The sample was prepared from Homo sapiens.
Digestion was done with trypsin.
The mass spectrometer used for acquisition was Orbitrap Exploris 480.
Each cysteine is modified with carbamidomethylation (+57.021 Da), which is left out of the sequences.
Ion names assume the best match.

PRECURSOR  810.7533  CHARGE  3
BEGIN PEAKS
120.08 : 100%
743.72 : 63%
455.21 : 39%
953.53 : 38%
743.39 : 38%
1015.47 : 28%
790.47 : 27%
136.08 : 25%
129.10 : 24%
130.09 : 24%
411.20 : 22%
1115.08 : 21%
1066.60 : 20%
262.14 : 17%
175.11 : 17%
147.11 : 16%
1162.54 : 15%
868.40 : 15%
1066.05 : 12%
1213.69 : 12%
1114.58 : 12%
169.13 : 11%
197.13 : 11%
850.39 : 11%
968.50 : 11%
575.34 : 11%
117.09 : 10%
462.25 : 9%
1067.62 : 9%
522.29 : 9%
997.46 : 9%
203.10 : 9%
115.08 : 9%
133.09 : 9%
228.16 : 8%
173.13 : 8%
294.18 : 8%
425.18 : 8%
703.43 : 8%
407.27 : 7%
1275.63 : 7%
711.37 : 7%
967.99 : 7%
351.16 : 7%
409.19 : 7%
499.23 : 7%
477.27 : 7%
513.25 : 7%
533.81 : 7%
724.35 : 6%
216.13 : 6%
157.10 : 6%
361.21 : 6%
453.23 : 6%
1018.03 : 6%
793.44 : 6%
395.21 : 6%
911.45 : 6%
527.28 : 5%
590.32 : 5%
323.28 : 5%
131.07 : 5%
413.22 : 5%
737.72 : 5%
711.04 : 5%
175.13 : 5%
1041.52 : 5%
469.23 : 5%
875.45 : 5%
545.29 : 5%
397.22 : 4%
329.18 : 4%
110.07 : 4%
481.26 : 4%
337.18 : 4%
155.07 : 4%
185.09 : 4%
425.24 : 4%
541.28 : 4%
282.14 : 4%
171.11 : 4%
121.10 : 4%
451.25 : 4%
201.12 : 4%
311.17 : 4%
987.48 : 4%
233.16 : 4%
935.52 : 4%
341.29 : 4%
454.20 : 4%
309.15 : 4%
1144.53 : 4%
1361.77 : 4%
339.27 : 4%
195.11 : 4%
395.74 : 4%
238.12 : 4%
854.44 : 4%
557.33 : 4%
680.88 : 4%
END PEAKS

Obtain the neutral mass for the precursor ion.
Neutral mass: 2429.238 Da; formula: (m/z − 1.00728) × 3.

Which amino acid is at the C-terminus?
That is lysine (K).

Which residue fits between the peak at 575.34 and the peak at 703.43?
They sit 128.09 apart, and that matches lysine (K) (residue mass 128.09).

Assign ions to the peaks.
120.08 [imm F] | 129.10 [y1-18] | 130.09 [y1-17] | 136.08 [imm Y] | 147.11 [y1] | 175.11 [a2] | 185.09 [b2-18] | 203.10 [b2] | 262.14 [y2] | 282.14 [b3-18] | 294.18 [int. PPV] | 361.21 [y3] | 395.74 [y7^2+] | 407.27 [int. PPVL] | 425.24 [int. PVLD] | 462.25 [y4] | 477.27 [y8^2+] | 522.29 [int. PPVLD] | 533.81 [y9^2+] | 557.33 [y5-18] | 575.34 [y5] | 680.88 [y11^2+] | 703.43 [y6] | 711.04 [y19^3+] | 711.37 [y19^3+ iso1] | 743.39 [y20^3+] | 743.72 [y20^3+ iso1] | 790.47 [y7] | 911.45 [y16^2+] | 935.52 [y8-18] | 953.53 [y8] | 967.99 [y17^2+] | 968.50 [y17^2+ iso1] | 1066.05 [y19^2+] | 1114.58 [y20^2+] | 1115.08 [y20^2+ iso1] | 1213.69 [y10]

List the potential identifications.
TTPPVLDSDGSFFLYSKLTVDK
P(correct): 99%